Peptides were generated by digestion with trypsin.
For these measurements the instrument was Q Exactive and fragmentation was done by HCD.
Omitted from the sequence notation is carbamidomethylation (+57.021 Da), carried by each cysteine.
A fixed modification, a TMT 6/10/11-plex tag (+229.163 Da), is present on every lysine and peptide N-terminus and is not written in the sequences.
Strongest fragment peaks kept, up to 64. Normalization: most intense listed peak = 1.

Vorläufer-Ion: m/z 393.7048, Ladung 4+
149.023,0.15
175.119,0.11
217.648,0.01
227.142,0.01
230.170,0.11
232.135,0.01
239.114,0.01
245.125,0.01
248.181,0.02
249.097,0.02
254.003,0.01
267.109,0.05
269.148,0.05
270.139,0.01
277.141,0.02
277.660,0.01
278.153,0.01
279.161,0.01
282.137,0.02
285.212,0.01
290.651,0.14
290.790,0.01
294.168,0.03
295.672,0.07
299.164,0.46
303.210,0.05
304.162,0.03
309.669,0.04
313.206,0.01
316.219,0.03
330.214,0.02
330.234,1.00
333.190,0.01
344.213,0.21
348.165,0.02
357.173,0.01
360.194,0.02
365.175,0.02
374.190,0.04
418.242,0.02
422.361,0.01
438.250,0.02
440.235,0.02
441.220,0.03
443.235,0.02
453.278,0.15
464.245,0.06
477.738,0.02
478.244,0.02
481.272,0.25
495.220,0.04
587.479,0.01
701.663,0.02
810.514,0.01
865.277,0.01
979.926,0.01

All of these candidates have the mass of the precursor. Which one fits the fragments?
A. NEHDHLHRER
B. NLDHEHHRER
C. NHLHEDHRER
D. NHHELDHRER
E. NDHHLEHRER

D; NHHELDHRER. Matched ions (b and y): 4 for A, 4 for B, 5 for C, 8 for D and 5 for E.

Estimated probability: 99%
Fragment matches: y1 at 175.119, y2 at 304.162, y4(2+) at 299.164, y7(2+) at 477.738, b1 at 344.213, b2 at 481.272, b3(2+) at 309.669, b4(2+) at 374.190, y3-17 at 443.235, y4-17(2+) at 290.651, y5-17(2+) at 348.165, b2-17 at 464.245, b2-18(2+) at 232.135, a1 at 316.219, a2 at 453.278, int. HE-28 at 239.114, int. HE-18 at 249.097, int. HE at 267.109, int. HR at 294.168, int. HELD at 495.220, cleaved tag at 230.170, y7(2+) M+1 at 478.244